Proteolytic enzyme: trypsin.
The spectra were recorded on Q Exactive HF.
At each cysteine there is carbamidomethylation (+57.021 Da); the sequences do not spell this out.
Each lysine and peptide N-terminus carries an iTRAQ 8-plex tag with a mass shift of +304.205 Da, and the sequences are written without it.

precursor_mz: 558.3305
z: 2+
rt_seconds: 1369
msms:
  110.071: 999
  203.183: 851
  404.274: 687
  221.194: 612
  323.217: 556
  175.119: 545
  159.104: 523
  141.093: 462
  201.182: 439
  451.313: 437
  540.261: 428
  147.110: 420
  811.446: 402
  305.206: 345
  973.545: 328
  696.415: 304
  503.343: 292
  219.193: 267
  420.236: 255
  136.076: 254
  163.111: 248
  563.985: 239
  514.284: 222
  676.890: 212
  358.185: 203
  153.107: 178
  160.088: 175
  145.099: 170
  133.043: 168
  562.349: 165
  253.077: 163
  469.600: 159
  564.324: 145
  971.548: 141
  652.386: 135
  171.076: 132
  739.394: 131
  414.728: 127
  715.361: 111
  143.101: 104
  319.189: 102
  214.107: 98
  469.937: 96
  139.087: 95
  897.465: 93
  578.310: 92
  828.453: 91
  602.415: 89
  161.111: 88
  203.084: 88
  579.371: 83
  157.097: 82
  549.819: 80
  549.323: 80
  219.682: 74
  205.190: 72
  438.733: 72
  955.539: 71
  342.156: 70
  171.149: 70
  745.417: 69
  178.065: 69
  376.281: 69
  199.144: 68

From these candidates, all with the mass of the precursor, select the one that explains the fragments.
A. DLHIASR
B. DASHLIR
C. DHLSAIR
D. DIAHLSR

(B)

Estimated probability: 95%
Ions assigned: 110.07 is H immonium, 175.12 is y1, 358.19 is b4^2, 414.73 is b5^2, 420.24 is b1, 549.32 is prec-18^2, 549.82 is prec-17^2, 578.31 is b3, 696.42 is y6, 715.36 is b4, 828.45 is b5